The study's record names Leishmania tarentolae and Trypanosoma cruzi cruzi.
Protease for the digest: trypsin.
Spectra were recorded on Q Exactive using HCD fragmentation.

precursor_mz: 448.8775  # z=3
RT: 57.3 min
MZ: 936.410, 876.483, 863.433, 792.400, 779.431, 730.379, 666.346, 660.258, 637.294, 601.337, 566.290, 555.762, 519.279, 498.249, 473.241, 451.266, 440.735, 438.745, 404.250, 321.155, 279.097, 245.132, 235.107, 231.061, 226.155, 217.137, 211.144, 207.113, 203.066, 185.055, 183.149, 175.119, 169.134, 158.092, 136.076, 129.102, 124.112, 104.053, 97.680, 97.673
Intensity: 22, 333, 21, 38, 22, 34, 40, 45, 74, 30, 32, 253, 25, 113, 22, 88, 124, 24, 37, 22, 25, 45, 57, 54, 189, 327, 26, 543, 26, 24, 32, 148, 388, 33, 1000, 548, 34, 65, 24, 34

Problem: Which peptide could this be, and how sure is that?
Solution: AYDDASRDIYR (0.99)

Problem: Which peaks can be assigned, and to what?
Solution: 136.076 (immonium Y); 158.092 (y1-NH3); 175.119 (y1); 203.066 (int. DD-CO); 207.113 (a2); 231.061 (int. DD); 235.107 (b2); 279.097 (int. YD); 321.155 (y2-NH3); 440.735 (y7++); 451.266 (y3); 498.249 (y8++); 555.762 (y9++); 566.290 (y4); 637.294 (y10++); 792.400 (y6-NH3); 863.433 (y7-NH3)
Apparently also in the isolation window: IMPKPIFDKEK, 3+, precursor 449.26. Ions: 245.132 (b2); 404.250 (y3); 519.279 (y4); 666.346 (y5); 779.431 (y6); 876.483 (y7)